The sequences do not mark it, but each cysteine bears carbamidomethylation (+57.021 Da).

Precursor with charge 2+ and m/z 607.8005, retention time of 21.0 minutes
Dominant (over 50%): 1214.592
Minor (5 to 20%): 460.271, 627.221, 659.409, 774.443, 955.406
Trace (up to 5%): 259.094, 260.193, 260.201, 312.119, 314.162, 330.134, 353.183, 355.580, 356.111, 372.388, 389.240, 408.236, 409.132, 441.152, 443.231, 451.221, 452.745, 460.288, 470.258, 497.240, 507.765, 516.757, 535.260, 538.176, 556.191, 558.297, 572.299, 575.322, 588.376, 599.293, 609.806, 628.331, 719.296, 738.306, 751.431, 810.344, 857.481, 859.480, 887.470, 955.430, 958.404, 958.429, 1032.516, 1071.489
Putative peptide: (-17.03)-QAEEDAKAELK
Probability: 0.99
PTMs: cyclisation to pyroglutamate on the N-terminus
Monoisotopic mass: 1213.5826 Da
Mass error: +3.1 ppm
Intensity explained: 74%
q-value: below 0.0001
Source protein: Elongation factor Ts (tsf, A5FJI4)
Position in protein: 244-254
Neutral mass: 1213.586 Da
Order not fixed by the main ion series: Q1-A2, L10-K11
Matched peaks:
y2: 260.193
y3: 389.240
y4: 460.271
y5: 588.376
y6: 659.409
y7: 774.443
y9: 1032.516
y9^2+: 516.757
b3: 312.119
b5: 556.191
b6: 627.221
b9: 955.406
y8-18^2+: 443.231
y9-18^2+: 507.765
b5-18: 538.176
b7-17: 738.306
precursor-17^2+: 599.293
precursor: 1214.592

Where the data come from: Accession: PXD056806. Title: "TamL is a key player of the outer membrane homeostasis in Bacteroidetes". Sample organism: Flavobacterium johnsoniae. Sample details: medium: CYE medium. The digest was prepared with trypsin. Which instrument? timsTOF Pro.